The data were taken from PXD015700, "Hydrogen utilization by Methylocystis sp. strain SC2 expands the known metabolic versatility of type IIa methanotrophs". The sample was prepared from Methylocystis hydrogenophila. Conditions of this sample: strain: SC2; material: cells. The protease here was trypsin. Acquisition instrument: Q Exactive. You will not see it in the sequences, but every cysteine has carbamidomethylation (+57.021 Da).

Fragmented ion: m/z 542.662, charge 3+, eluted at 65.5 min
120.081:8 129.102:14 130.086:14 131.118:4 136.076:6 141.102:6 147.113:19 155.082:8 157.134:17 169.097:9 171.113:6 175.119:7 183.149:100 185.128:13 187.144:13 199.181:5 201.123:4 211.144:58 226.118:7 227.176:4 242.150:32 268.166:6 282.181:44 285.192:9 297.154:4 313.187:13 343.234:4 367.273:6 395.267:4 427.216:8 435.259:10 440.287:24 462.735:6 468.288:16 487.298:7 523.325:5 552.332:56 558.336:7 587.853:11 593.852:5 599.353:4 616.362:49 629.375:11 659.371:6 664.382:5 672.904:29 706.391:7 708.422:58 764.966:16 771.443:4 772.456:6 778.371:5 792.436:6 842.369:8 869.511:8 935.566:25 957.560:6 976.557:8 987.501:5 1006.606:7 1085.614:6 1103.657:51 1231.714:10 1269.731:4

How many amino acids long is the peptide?
16 residues long.

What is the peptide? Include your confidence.
PLAIGAPAPLREPPVK 99%

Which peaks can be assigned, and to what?
ion	m/z
y1+	147.11
y3+	343.23
y4+	440.29
y8+	935.57
y8++	468.29
y9+	1006.61
y10+	1103.66
y10++	552.33
y11++	587.85
y12+	1231.71
y12++	616.36
y13++	672.90
y14++	708.42
y15++	764.97
b2+	211.14
b3+	282.18
b4+	395.27
b6+	523.33
b12++	593.85
y1-H2O+	129.10
y1-NH3+	130.09
a2+	183.15
a4+	367.27
int(AP-CO)	141.10
int(LA-CO)	157.13
int(AP)	169.10
int(IG)	171.11
int(LA)	185.13
int(GAP)	226.12
int(AIG)	242.15
int(GAPA)	297.15
int(AIGA)	313.19
int(PAPLRE)	664.38

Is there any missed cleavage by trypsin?
Uncut after R11; total 1.

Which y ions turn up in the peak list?
y1, y3, y4, y8, y9, y10, y11, y12, y13, y14 and y15.